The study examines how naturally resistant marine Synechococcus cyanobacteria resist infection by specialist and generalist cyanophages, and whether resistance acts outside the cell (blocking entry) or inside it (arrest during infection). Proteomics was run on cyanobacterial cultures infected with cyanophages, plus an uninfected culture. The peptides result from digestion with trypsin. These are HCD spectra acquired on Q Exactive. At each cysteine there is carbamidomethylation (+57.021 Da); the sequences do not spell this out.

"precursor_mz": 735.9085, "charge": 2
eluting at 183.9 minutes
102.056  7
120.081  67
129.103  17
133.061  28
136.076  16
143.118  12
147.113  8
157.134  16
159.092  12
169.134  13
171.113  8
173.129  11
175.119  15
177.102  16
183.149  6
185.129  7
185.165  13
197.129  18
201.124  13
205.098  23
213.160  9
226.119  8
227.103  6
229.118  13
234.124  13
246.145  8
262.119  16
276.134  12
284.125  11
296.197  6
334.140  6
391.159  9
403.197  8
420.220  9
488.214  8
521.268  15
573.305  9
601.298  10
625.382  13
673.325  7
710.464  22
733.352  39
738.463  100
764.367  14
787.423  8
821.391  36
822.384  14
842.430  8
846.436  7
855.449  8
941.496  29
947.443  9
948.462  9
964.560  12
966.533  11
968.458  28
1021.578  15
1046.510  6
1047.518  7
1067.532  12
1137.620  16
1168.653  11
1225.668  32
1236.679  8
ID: RINQLLPEGFGLN (confident, 99%)
Formula: C66H107N19O19; Cleavages seen: 7 of 12; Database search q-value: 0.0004
Marked peaks:
102.056  7 <immonium E>
120.081  67 <immonium F>
129.103  17 <?>
133.061  28 <y1>
136.076  16 <?>
143.118  12 <?>
147.113  8 <?>
157.134  16 <?>
159.092  12 <?>
169.134  13 <?>
171.113  8 <?>
173.129  11 <?>
175.119  15 <?>
177.102  16 <?>
183.149  6 <?>
185.129  7 <?>
185.165  13 <?>
197.129  18 <?>
201.124  13 <?>
205.098  23 <?>
213.160  9 <?>
226.119  8 <?>
227.103  6 <?>
229.118  13 <y2-17>
234.124  13 <?>
246.145  8 <y2>
262.119  16 <int(GFG)>
276.134  12 <?>
284.125  11 <int(PEG)>
296.197  6 <?>
334.140  6 <int(EGF)>
391.159  9 <int(EGFG)>
403.197  8 <?>
420.220  9 <?>
488.214  8 <int(PEGFG)>
521.268  15 <?>
573.305  9 <?>
601.298  10 <int(PEGFGL)>
625.382  13 <b5>
673.325  7 <?>
710.464  22 <a6>
733.352  39 <y7>
738.463  100 <b6>
764.367  14 <?>
787.423  8 <?>
821.391  36 <?>
822.384  14 <?>
842.430  8 <?>
846.436  7 <y8>
855.449  8 <?>
941.496  29 <?>
947.443  9 <?>
948.462  9 <?>
964.560  12 <b8>
966.533  11 <?>
968.458  28 <?>
1021.578  15 <b9>
1046.510  6 <?>
1047.518  7 <?>
1067.532  12 <?>
1137.620  16 <?>
1168.653  11 <b10>
1225.668  32 <b11>
1236.679  8 <?>